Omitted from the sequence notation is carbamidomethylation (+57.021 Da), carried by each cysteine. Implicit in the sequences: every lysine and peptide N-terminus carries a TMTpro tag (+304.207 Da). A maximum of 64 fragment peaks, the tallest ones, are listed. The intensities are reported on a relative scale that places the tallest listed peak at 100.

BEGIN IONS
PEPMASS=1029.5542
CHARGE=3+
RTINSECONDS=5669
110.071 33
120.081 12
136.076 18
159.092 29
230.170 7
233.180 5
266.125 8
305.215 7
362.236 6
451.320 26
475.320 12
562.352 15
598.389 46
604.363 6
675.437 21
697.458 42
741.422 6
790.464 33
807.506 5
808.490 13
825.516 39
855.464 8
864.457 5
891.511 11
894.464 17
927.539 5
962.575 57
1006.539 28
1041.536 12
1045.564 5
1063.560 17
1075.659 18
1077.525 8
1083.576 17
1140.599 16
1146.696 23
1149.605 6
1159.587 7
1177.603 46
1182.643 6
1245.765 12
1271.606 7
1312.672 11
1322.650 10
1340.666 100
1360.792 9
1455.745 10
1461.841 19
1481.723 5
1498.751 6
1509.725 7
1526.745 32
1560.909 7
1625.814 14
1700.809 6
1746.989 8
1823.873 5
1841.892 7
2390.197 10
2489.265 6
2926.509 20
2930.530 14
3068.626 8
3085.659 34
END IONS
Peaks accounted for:
| m/z | ion |
|---|---|
| 110.071 | immonium H |
| 120.081 | immonium F |
| 136.076 | immonium Y |
| 159.092 | immonium W |
| 266.125 | int(HQ) |
| 305.215 | intact tag |
| 362.236 | b(1) |
| 451.320 | y(1) |
| 475.320 | b(2) |
| 562.352 | b(3) |
| 598.389 | y(2) |
| 675.437 | b(4) |
| 697.458 | y(3) |
| 790.464 | b(5) |
| 807.506 | y(4)-H2O |
| 808.490 | y(4)-NH3 |
| 825.516 | y(4) |
| 891.511 | b(6) |
| 962.575 | y(5) |
| 1006.539 | b(7) |
| 1063.560 | b(8) |
| 1075.659 | y(6) |
| 1146.696 | y(7) |
| 1149.605 | a(9) |
| 1159.587 | b(9)-H2O |
| 1177.603 | b(9) |
| 1245.765 | y(8) |
| 1312.672 | a(10) |
| 1322.650 | b(10)-H2O |
| 1340.666 | b(10) |
| 1360.792 | y(9) |
| 1461.841 | y(10) |
| 1498.751 | a(11) |
| 1509.725 | b(11)-NH3 |
| 1526.745 | b(11) |
| 1560.909 | y(11) |
| 1625.814 | b(12) |
| 1746.989 | y(12) |
| 1823.873 | b(14)-H2O |
| 1841.892 | b(14) |
| 2390.197 | b(19) |
| 2489.265 | b(20) |
Top hit: GLSIDTDGNYWVTDVALHQVFK
Confidence: 0.99
Modified residues: only the fixed ones | Calculated mass: 3085.6370 Da | Explained intensity: 79% | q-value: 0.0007 | Protein match: Peptidylglycine alpha-amidating monooxygenase (Pam, P14925) | Specificity: one end was not made by the enzyme | Stretches of unproven order: none

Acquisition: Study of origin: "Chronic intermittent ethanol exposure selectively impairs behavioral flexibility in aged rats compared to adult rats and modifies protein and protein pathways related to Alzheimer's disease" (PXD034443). Biological source: Rattus norvegicus. Experimental condition: material: hippocampus; time: aged (70 weeks old at start); tmt mix: ethanol gavage and water gavage rats; fraction: 7. Enzymatic digestion was performed using trypsin. These spectra were measured on Q Exactive HF.